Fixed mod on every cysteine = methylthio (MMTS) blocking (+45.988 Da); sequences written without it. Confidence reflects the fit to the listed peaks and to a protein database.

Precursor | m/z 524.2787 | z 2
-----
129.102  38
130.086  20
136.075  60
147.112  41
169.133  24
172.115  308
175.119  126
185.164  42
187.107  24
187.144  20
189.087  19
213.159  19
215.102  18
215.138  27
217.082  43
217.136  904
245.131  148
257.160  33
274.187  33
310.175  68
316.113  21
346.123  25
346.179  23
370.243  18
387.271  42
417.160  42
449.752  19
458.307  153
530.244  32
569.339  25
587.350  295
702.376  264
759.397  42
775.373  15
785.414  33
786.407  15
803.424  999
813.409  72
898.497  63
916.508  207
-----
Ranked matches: {"MLTDEALVR": "99%"}
Mods: none | Chemical formula: C44H78N12O15S | Calculated mass: 1046.5430 Da | Share of listed intensity explained: 82% | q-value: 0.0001 | Measured neutral mass: 1046.543 Da
Labelled peaks:
m/z 175.119: y1
m/z 185.164: internal LV-CO
m/z 187.144: internal LT-CO
m/z 189.087: internal TD-CO
m/z 213.159: internal LV
m/z 215.138: internal LT
m/z 217.082: internal TD
m/z 217.136: a2
m/z 245.131: b2
m/z 257.160: y2-NH3
m/z 274.187: y2
m/z 316.113: internal DEA
m/z 346.123: internal TDE
m/z 346.179: b3
m/z 370.243: y3-NH3
m/z 387.271: y3
m/z 417.160: internal TDEA
m/z 449.752: y8-H2O²⁺
m/z 458.307: y4
m/z 569.339: y5-H2O
m/z 587.350: y5
m/z 702.376: y6
m/z 785.414: y7-H2O
m/z 803.424: y7
m/z 898.497: y8-H2O
m/z 916.508: y8

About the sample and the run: Organism of origin: Marchantia polymorpha. The digesting enzyme was trypsin. Acquired on Orbitrap Exploris 480 with HCD.